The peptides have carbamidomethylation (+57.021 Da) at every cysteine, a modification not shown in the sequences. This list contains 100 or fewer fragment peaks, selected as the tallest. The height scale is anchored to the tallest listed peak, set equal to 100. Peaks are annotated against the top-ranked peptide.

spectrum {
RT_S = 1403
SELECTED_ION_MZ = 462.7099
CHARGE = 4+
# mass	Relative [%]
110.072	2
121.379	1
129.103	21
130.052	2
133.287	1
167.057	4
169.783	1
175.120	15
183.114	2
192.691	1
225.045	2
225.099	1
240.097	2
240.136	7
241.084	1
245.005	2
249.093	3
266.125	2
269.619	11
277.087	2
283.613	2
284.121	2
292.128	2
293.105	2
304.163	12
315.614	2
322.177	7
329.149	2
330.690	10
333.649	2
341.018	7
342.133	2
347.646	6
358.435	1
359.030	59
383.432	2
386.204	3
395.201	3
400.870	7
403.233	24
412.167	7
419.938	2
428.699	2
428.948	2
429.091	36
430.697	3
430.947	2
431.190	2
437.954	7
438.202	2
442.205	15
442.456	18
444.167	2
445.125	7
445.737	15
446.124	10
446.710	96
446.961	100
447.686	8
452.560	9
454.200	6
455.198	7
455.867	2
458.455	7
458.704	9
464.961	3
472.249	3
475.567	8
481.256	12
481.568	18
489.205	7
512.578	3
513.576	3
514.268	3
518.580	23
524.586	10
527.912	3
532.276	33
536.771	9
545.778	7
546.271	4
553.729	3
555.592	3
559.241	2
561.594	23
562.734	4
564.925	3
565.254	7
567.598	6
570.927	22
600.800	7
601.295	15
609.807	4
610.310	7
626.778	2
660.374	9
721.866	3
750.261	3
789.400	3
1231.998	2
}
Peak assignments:
- 175.120: y1 +R
- 304.163: y2 +E
- 403.233: y3 +V
- 532.276: y4 +E
- 660.374: y5 +K
- 330.690: y5++
- 445.737: y7++ +TE
- 481.256: y8++ +A
- 545.778: y9++ +E
- 609.807: y10++ +Q
- 452.560: y11+++ +H
- 481.568: y12+++ +S
- 524.586: y13+++ +E
- 567.598: y14+++ +E
- 277.087: b2 +M[Oxidation]E
- 315.614: b5++ +ESH
- 444.167: b7++ +QE
- 386.204: y3-NH3
- 514.268: y4-H2O
- 322.177: y5-NH3++
- 472.249: y8-H2O++
- 536.771: y9-H2O++
- 600.800: y10-H2O++
- 601.295: y10-NH3++
- 342.133: b3-CH4SO
- 249.093: a2
- 446.710: precursor-CH4SO++++
- 458.455: precursor-NH3++++
- 329.149: int QEA
- 110.072: immonium H
- 446.961: precursor-CH4SO++++ M+1
- 458.704: precursor-NH3++++ M+1
Best match: M[Oxidation]EESHQEATEKEVER
Confidence: 0.99
Mods: oxidation on M1; Cleavages seen: 13 of 14; Taxon: Homo sapiens; Precursor neutral mass: 1846.810 Da; Order taken from the database: T9-E10

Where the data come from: The sample comes from Homo sapiens. The peptides come from proteins digested with trypsin. Tandem mass spectra were obtained by HCD.